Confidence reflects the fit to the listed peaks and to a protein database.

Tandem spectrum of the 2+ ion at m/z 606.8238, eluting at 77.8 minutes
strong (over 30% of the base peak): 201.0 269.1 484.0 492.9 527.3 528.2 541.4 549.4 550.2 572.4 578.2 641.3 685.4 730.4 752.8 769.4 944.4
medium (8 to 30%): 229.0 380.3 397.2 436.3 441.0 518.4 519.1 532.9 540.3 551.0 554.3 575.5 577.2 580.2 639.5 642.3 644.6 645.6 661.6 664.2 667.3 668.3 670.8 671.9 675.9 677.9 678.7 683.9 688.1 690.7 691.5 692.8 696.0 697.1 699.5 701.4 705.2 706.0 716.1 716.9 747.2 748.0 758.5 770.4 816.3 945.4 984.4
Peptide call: DLSQKIMQHL
Confidence: secure
Modified residues: none | Precursor error: -0.2 ppm | Bond coverage: 8 of 9 | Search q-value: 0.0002 | Source protein: Eukaryotic translation initiation factor 3 subunit E (int6, O94513) | Species: Schizosaccharomyces pombe | Residues whose order the peaks leave open: S3-Q4
Fragment ions:
201.0  a2
229.0  b2
269.1  y2
397.2  y3
492.9  y8²⁺
528.2  y4
541.4  b9²⁺
549.4  y9²⁺
554.3  b5-H2O
572.4  b5
641.3  y5
642.3  y5 13C
667.3  b6-H2O
685.4  b6
769.4  y6
770.4  y6 13C
816.3  b7
944.4  b8
945.4  b8 13C
984.4  y8

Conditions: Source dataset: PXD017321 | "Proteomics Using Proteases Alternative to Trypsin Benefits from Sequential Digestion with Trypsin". Source species: Schizosaccharomyces pombe OY26. Cells lysed in RIPA with protease inhibitors, short in-gel run on 4-12% Bis-Tris gel, reduction/alkylation, in-gel digestion (AspN or GluC, 16 h), C18 StageTip desalting; nanoLC C18 110 min gradient, Orbitrap Elite, top-20 CID in ion trap. The proteins underwent Asp-N digestion. Recorded with CID fragmentation (instrument: LTQ Orbitrap Elite). Fragment masses are of low resolution, good to about 0.5 m/z.